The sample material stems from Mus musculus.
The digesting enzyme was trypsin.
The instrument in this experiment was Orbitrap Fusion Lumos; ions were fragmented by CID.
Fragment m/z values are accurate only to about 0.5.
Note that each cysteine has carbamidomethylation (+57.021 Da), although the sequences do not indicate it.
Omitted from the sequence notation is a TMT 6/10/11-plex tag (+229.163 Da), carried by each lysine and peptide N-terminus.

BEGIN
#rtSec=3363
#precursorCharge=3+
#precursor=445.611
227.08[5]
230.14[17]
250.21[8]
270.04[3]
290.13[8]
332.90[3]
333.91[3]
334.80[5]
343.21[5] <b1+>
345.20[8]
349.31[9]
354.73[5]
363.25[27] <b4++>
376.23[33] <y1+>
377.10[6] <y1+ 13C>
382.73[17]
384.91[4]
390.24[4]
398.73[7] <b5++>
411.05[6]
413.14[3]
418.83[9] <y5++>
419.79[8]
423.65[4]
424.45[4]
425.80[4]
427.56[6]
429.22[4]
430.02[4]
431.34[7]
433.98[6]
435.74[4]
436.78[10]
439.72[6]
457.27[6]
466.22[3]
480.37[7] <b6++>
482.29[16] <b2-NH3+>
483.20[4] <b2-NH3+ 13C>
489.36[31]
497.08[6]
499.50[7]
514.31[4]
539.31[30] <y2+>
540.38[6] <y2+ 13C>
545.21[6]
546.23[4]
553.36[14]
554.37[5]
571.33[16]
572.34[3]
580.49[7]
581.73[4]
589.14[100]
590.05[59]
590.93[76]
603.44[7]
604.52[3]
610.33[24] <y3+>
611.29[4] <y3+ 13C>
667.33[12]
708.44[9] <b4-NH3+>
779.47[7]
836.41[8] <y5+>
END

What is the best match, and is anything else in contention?
IRPEAYK
Assignment confidence: good, 90%

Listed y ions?
y1, y2, y3 and y5.